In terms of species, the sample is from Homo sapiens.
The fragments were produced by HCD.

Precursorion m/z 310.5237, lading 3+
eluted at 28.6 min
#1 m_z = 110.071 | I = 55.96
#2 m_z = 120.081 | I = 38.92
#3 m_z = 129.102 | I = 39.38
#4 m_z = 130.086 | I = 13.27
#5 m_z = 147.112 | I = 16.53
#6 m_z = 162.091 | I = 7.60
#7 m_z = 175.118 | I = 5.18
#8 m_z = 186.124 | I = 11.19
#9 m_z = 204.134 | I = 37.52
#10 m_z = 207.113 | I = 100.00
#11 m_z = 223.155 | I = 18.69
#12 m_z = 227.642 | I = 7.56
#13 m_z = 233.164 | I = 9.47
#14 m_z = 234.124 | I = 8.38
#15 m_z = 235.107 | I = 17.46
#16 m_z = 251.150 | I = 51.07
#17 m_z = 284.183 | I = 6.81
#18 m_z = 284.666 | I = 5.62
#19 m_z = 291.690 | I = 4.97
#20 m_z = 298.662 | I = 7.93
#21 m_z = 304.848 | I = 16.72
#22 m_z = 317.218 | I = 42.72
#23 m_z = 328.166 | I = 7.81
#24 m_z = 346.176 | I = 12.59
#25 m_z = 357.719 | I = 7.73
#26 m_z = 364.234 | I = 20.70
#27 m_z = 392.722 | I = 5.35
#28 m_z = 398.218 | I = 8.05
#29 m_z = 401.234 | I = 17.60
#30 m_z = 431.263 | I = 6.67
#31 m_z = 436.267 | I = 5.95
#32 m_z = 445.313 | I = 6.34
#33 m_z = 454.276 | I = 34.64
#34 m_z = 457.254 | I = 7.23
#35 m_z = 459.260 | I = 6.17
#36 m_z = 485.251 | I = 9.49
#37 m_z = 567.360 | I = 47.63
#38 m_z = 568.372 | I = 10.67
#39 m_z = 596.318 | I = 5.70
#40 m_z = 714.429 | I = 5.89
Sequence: KSFLHIGK (prob. 99%)
Modifications: none
Molecular formula: C44H72N12O10
Calculated mass: 928.5494 Da
Precursor error: -0.2 ppm
Bonds covered: 7 of 7
Source protein: GDP-mannose 4,6 dehydratase (GMDS, O60547)
Observed mass: 928.549 Da
Fragment matches:
- 110.071: Imm-H
- 120.081: Imm-F
- 129.102: y1-H2O
- 130.086: y1-NH3
- 147.112: y1
- 186.124: y2-H2O
- 204.134: y2
- 207.113: int. SF-CO
- 223.155: int. LH-CO
- 227.642: y4++
- 235.107: int. SF
- 251.150: int. LH
- 284.183: y5++
- 298.662: b5-NH3++
- 304.848: precursor-NH3+++
- 317.218: y3
- 346.176: b3-NH3
- 357.719: y6++
- 364.234: int. LHI
- 392.722: y7-NH3++
- 398.218: int. FLH
- 401.234: y7++
- 436.267: y4-H2O
- 454.276: y4
- 459.260: b4-NH3
- 485.251: int. SFLH
- 567.360: y5
- 596.318: b5-NH3
- 714.429: y6